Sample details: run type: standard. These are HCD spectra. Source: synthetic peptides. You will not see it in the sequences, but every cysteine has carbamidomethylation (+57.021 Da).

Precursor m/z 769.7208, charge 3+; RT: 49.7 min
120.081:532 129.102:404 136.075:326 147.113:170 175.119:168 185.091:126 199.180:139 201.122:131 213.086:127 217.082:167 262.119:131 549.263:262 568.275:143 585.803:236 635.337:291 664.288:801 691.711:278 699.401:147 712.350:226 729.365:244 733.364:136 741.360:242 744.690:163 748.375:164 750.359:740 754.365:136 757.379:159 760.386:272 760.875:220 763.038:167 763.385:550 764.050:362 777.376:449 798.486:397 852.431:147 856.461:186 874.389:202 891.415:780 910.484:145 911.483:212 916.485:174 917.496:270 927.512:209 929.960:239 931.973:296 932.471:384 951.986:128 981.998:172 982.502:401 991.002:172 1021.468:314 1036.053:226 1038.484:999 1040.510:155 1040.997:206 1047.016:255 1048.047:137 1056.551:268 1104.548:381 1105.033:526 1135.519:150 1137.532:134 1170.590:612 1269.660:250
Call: DTLQKLVEENVFNIDSNNSK
How sure: near certain
Mods: none
Elemental formula: C98H159N27O37
Calculated mass: 2306.1390 Da
Intensity explained: 44%
Bond coverage: 11 of 19
Observed mass: 2306.141 Da
Order not fixed by the main ion series: D1-T2, L3-L6, V7-E8, S16-S19
Marked peaks:
120.081 F immonium
129.102 y(1)-18
147.113 y(1)
217.082 b(2)
262.119 FN internal
549.263 y(5)
585.803 b(10)^2
635.337 b(11)^2
664.288 y(6)
699.401 b(6)
757.379 b(13)-17^2
764.050 parent-17^3
777.376 y(7)
874.389 y(8)-17
891.415 y(8)
910.484 b(8)-17
927.512 b(8)
1021.468 y(9)-17
1038.484 y(9)
1056.551 b(9)
1170.590 b(10)
1269.660 b(11)